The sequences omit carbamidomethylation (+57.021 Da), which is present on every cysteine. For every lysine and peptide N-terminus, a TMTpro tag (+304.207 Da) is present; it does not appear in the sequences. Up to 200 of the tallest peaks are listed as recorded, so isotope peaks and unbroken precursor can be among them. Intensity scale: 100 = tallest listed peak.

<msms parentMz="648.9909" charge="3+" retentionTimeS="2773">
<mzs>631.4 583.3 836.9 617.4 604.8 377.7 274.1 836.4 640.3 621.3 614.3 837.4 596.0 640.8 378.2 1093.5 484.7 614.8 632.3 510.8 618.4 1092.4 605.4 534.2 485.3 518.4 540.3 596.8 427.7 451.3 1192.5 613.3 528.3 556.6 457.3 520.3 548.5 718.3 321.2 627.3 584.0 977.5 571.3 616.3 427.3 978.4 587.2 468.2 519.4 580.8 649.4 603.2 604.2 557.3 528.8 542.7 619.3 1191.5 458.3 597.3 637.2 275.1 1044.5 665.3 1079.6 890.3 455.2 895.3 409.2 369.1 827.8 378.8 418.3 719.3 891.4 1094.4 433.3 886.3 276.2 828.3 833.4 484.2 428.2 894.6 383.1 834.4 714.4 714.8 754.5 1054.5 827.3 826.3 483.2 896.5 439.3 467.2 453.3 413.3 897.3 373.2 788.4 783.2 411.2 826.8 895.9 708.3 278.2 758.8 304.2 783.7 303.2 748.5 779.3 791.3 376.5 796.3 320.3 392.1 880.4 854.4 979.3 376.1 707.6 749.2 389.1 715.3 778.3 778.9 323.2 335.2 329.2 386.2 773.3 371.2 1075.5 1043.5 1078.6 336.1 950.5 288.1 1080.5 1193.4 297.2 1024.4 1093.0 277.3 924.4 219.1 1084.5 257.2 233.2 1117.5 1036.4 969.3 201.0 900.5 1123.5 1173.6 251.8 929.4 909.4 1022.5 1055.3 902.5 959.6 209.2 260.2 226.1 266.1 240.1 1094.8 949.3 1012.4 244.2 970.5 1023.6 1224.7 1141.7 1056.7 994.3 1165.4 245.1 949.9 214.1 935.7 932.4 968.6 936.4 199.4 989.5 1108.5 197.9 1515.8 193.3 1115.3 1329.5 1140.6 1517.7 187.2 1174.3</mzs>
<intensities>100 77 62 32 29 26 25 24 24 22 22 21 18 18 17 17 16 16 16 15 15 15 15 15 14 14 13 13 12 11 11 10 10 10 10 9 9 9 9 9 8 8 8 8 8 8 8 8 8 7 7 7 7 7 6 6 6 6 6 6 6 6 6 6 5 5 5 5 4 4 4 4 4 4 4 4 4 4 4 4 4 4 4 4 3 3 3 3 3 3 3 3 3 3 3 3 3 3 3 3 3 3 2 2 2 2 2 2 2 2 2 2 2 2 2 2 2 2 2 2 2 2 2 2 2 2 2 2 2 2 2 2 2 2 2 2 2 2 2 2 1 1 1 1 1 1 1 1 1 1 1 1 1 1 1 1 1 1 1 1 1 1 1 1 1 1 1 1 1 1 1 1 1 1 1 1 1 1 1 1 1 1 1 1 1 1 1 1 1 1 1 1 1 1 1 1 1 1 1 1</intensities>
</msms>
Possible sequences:
1. AAAVHVDSGDAEEDVR 0.99
Mods: only the fixed ones
Theoretical neutral mass: 1943.9509 Da
Error: -0.0 ppm
Cleavages seen: 8 of 15
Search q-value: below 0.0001
Taxon: Streptomyces formicae
Precursor neutral mass: 1943.951 Da
Residues the ladder does not order: A1-V4, A11-D14, V15-R16
Fragment ions: y2 at 274.1 | y6 at 718.3 | y7 at 833.4 | y8 at 890.3 | y9 at 977.5 | y10 at 1092.4 | y11 at 1191.5 | b4 at 617.4 | b5 at 754.5 | b5++ at 377.7 | b6++ at 427.7 | b7++ at 484.7 | b8++ at 528.3 | b10++ at 614.3 | b14++ at 836.9 | b10-H2O++ at 605.4 | b11-H2O++ at 640.8 | b3 or y4 at 518.4 | b4 isotope at 618.4 | y6 isotope at 719.3

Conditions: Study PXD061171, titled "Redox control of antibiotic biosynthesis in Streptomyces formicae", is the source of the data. The material is from Streptomyces formicae. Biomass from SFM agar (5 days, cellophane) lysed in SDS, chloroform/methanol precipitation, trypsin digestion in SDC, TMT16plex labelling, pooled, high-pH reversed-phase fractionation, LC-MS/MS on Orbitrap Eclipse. Enzyme: trypsin. Acquired on Orbitrap Eclipse with CID. Fragment masses are of low resolution, good to about 0.5 m/z.